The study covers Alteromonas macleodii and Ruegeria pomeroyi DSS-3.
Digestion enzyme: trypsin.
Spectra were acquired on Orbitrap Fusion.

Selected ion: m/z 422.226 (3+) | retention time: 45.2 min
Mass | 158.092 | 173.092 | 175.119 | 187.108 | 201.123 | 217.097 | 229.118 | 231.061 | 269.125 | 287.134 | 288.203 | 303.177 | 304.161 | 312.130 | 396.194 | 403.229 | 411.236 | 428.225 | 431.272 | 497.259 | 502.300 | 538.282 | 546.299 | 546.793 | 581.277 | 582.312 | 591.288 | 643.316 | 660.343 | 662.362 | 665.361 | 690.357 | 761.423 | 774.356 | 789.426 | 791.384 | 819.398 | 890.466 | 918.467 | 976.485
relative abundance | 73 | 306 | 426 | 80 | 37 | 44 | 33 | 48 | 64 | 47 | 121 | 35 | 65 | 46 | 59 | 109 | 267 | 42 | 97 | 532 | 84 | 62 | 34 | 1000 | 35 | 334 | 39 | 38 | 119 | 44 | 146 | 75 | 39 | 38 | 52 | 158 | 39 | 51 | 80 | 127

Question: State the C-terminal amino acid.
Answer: R, that is, arginine.

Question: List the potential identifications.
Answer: TAVGDRYVVER
Probability: 99%

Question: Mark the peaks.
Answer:
546.79 → y9++
497.26 → y8++
175.12 → y1
582.31 → y10++
173.09 → b2
411.24 → y6++
665.36 → y5
976.49 → y8-NH3
403.23 → y3
502.30 → y4
158.09 → y1-NH3
304.16 → y2
538.28 → y9-NH3++
287.13 → y2-NH3
428.23 → internal VGDR
201.12 → internal VE-CO
229.12 → internal VE
Likely co-fragmented peptide: FDDVMNDQRK (3+), giving y3 431.27, y4 546.30, y5 660.34, y6 791.38